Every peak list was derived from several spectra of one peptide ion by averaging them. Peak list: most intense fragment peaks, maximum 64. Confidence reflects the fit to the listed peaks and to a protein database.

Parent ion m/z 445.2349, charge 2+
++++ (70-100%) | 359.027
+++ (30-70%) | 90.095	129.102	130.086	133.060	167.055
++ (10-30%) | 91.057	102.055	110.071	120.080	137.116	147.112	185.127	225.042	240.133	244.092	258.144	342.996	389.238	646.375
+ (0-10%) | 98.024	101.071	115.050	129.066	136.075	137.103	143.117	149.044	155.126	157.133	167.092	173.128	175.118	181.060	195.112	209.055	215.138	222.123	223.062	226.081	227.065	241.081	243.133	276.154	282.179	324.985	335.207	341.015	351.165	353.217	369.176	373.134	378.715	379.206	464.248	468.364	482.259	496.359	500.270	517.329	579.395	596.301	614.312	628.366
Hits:
1. DQEKLEK - 99%
Molecular formula: C37H64N10O15 | Calculated monoisotopic mass: 888.4553 Da | Share of listed intensity explained: 34% | Bonds covered: 5 of 6 | Protein: Transaldolase B (talB, P0A870) | Taxon: Escherichia coli | Order not shown by the fragments: D1-Q2
Peak assignments: 101.071 (Imm-Q), 102.055 (Imm-E), 129.102 (y1-18), 130.086 (y1-17), 147.112 (y1), 226.081 (b2-18), 227.065 (b2-17), 244.092 (b2), 258.144 (y2-18), 276.154 (y2), 373.134 (b3), 378.715 (y6-18(2+)), 379.206 (y6-17(2+)), 389.238 (y3), 500.270 (internal EKLE), 517.329 (y4), 596.301 (b5-18), 614.312 (b5), 628.366 (y5-18), 646.375 (y5)

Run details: Species of origin: Escherichia coli. Fragmentation | HCD.